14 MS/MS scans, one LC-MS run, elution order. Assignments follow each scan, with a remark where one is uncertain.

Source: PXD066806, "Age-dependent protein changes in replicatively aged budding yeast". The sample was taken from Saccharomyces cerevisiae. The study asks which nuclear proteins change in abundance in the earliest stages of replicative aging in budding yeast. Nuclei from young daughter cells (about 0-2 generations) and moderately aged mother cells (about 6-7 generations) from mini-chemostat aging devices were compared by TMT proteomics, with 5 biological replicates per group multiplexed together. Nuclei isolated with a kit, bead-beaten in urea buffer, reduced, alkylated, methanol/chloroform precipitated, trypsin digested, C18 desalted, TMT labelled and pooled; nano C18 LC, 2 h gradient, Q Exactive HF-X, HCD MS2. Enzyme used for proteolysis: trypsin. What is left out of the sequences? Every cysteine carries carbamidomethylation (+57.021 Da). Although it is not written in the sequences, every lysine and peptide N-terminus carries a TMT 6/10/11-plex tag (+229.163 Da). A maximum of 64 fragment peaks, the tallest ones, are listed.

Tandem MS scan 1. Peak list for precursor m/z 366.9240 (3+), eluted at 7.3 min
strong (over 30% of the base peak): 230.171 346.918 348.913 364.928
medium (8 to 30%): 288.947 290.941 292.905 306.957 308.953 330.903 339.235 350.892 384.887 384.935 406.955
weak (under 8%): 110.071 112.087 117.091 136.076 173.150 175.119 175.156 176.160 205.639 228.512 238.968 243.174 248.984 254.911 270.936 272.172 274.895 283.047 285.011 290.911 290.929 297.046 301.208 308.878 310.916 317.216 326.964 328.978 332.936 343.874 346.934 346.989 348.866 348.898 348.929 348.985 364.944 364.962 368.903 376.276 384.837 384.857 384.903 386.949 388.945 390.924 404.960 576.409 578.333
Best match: not identified

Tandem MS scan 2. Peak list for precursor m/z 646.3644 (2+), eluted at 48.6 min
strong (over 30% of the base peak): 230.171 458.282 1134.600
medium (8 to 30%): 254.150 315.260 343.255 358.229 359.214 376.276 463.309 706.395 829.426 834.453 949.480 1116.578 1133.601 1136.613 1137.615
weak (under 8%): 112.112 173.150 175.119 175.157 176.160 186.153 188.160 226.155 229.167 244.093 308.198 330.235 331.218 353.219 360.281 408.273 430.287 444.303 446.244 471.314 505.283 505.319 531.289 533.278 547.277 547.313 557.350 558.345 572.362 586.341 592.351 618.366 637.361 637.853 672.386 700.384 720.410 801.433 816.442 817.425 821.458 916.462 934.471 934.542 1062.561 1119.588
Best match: IDQNESK
How sure: fairly confident
Next best: none
Formula: C49[13C]8H96N12[15N]2O19
Precursor error: -3.3 ppm
Source protein: Succinate dehydrogenase [ubiquinone] iron-sulfur subunit, mitochondrial (SDH2, P21801)
Explained peaks:
230.171: cleaved tag
315.260: a1
343.255: b1
376.276: y1
430.287: a2
458.282: b2
463.309: y2
558.345: a3
586.341: b3
592.351: y3
637.361: prec-H2O^2+
637.853: prec-NH3^2+
672.386: a4
700.384: b4
706.395: y4
801.433: a5
816.442: y5-H2O
817.425: y5-NH3
829.426: b5
834.453: y5
916.462: b6
949.480: y6

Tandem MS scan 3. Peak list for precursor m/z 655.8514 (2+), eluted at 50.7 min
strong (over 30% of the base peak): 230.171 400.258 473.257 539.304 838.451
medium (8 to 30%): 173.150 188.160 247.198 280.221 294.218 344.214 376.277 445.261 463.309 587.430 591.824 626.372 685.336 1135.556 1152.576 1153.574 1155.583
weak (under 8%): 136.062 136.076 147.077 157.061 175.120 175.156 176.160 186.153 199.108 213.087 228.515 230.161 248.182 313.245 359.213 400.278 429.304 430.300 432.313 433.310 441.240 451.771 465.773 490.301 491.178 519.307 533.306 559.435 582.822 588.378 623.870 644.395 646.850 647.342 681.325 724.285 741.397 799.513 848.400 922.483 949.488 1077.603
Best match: NEPDYSK
How sure: fairly confident
Next best: none
Formula: C52[13C]8H93N11[15N]2O19
Precursor error: -2.8 ppm
Source protein: Cell division control protein 53 (CDC53, Q12018)
Explained peaks:
136.076: imm(Y)
230.171: cleaved tag
344.214: b1
376.277: y1
445.261: a2
463.309: y2
473.257: b2
626.372: y3
646.850: prec-H2O^2+
647.342: prec-NH3^2+
685.336: b4
741.397: y4
838.451: y5
848.400: b5
949.488: y6-H2O

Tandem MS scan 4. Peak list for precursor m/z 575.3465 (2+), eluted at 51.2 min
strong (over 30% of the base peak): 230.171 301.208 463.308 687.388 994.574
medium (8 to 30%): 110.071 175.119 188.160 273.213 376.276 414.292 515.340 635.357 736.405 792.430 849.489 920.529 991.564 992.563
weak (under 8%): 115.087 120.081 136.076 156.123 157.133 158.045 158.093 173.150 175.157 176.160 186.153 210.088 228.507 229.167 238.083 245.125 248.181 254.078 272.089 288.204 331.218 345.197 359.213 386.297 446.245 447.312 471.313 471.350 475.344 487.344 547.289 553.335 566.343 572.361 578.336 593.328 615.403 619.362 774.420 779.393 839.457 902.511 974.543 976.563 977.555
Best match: ALTGDSK
How sure: fairly confident
Next best: none
Formula: C44[13C]8H90N10[15N]2O16
Precursor error: -1.9 ppm
Source protein: Ceramide synthase LAG1 (LAG1, P38703)
Explained peaks:
230.171: cleaved tag
273.213: a1
301.208: b1
376.276: y1
386.297: a2
414.292: b2
463.308: y2
487.344: a3
515.340: b3
566.343: prec-H2O^2+
572.361: b4
578.336: y3
635.357: y4
687.388: b5
736.405: y5
774.420: b6
849.489: y6

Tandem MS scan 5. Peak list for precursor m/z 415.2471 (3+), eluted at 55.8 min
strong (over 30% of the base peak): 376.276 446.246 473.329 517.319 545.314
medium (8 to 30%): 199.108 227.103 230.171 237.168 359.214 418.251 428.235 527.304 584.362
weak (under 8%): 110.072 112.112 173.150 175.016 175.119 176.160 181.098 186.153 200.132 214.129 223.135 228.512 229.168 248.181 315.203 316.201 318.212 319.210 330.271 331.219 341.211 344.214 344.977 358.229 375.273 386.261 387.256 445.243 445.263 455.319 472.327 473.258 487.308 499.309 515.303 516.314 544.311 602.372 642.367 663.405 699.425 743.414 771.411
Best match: TVDPEPK
How sure: tentative
Next best: TDVPEPK - doubtful
The peaks leave doubt about the order of one residue pair.
Explained peaks, taking the likeliest candidate:
199.108: int PE-CO
227.103: int PE
230.171: cleaved tag
237.168: y2^2+
331.219: b1
341.211: y4-H2O^2+
376.276: y1
455.319: y2-H2O
473.329: y2
517.319: a3
527.304: b3-H2O
545.314: b3
584.362: y3-H2O
602.372: y3
642.367: b4
699.425: y4
743.414: a5
771.411: b5

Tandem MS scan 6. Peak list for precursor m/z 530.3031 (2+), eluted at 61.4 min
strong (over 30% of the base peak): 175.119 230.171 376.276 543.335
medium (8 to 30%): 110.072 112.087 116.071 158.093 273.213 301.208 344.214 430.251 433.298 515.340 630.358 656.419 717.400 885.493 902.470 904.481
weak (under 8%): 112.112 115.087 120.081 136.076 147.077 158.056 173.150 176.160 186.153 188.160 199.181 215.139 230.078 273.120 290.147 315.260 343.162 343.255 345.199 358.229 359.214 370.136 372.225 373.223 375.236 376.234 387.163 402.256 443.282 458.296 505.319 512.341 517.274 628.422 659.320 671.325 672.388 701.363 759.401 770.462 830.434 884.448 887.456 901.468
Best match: AELLNDR
How sure: leaning
Next best: none
Explained peaks:
112.087: imm(R-NH3)
158.093: y1-NH3
175.119: y1
230.171: cleaved tag
273.120: y2-NH3
273.213: a1
290.147: y2
301.208: b1
343.162: int LND
387.163: y3-NH3
402.256: a2
430.251: b2
515.340: a3
517.274: y4
543.335: b3
628.422: a4
630.358: y5
656.419: b4
759.401: y6
770.462: b5
885.493: b6

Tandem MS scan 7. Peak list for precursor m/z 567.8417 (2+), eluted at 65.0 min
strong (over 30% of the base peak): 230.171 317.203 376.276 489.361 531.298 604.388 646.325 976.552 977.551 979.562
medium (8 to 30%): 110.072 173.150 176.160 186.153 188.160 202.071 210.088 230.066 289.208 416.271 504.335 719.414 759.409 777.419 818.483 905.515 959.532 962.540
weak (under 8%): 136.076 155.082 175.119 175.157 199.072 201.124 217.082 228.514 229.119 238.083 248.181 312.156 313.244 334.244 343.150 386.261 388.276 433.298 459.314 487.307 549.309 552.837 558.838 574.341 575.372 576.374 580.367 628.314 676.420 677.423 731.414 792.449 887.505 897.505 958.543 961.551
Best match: not identified

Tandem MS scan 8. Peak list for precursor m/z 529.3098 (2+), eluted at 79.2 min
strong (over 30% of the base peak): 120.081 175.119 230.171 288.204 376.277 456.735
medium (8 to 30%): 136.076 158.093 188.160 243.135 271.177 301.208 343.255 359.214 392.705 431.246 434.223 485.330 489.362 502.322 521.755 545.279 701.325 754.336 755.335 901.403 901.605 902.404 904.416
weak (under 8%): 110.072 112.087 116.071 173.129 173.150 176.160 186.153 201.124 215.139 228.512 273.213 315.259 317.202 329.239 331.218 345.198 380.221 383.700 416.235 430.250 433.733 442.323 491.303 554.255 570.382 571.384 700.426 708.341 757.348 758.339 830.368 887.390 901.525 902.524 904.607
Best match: none found

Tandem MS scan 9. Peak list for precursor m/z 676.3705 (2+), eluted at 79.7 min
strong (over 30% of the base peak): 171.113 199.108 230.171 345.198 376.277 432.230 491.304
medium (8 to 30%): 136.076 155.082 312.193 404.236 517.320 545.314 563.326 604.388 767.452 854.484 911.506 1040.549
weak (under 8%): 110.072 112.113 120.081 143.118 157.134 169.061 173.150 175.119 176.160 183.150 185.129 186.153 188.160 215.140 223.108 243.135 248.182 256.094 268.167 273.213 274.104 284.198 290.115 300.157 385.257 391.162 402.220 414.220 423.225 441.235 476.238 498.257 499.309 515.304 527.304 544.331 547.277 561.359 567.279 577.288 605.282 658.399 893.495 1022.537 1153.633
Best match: no peptide assigned

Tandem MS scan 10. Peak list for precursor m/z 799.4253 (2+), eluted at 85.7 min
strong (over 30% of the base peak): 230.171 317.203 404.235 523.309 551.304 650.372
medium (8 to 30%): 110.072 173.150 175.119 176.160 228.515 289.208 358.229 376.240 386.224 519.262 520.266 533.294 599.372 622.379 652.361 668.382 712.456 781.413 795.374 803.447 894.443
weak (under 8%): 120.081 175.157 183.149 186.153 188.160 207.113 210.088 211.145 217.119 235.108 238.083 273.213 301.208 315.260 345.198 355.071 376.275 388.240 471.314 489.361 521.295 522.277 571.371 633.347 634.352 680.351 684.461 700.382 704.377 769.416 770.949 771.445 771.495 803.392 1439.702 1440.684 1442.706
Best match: none found

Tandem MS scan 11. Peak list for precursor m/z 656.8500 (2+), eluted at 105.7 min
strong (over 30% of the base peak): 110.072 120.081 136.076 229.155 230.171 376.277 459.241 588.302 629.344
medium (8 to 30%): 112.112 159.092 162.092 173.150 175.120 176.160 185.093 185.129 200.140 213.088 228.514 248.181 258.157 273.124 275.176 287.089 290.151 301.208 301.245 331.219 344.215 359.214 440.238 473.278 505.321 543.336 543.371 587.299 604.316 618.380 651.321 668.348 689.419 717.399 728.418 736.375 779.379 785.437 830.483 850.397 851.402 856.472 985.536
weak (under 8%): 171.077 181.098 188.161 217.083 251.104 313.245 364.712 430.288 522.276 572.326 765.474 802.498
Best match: no confident match

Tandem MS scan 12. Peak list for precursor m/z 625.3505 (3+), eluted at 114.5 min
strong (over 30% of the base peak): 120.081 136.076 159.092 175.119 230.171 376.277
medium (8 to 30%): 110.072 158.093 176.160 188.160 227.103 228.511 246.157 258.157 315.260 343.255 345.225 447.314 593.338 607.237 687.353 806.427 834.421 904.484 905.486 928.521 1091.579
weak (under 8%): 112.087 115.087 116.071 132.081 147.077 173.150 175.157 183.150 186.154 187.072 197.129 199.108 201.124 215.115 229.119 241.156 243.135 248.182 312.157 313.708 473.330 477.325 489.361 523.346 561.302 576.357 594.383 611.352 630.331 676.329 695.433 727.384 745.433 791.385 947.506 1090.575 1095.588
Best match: not identified

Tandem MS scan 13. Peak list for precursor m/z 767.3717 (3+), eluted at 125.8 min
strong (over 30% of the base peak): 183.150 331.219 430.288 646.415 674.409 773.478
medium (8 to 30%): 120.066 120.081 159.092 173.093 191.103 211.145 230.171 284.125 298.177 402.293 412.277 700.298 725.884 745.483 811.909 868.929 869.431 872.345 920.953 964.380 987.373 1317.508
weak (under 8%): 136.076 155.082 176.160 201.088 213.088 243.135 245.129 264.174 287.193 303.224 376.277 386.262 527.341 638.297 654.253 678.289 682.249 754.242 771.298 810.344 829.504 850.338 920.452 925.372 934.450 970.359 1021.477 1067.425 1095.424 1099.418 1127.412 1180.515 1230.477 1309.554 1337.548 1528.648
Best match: unidentified

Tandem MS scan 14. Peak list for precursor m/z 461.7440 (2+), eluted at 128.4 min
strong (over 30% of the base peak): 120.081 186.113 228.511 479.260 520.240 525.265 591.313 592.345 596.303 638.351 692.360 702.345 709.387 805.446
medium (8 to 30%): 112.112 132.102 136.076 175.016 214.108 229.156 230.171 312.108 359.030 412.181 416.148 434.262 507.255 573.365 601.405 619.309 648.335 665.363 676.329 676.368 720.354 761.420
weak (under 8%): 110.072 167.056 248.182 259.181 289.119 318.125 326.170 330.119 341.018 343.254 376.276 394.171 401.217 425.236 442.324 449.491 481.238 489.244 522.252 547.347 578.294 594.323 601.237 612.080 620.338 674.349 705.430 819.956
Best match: unknown